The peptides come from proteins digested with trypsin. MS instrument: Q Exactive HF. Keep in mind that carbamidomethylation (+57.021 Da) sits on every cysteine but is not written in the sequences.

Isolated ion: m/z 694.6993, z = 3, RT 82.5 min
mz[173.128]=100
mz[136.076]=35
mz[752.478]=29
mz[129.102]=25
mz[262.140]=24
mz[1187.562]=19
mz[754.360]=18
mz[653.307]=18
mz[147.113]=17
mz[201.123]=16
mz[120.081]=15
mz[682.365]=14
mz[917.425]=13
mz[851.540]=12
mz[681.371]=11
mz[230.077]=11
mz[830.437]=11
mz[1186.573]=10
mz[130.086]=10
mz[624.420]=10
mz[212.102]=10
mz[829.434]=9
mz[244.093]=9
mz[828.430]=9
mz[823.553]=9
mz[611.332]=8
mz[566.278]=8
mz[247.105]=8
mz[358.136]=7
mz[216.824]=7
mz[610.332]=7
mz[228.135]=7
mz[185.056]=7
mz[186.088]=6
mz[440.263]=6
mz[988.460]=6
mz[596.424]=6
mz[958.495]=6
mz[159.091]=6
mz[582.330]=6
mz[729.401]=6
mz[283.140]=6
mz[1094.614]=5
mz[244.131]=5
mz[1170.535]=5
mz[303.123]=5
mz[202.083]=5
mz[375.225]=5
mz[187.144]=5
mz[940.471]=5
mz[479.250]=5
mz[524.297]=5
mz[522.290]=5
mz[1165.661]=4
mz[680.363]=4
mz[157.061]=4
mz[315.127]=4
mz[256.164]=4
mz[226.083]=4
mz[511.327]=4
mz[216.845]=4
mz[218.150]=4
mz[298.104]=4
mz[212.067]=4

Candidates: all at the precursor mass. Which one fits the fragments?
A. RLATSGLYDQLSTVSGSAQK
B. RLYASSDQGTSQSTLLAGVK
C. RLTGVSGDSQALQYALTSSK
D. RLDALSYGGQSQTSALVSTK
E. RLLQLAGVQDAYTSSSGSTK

Result: E, RLLQLAGVQDAYTSSSGSTK.

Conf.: very strong, 99%
Peak assignments:
129.102: y1-H2O
130.086: y1-NH3
136.076: imm. Y
147.113: y1
228.135: internal-AGV
479.250: y5
511.327: b4
566.278: y6
596.424: a5
624.420: b5
653.307: y7
752.478: b7
754.360: y8
823.553: a8
851.540: b8
917.425: y9
988.460: y10
1094.614: b10
1165.661: b11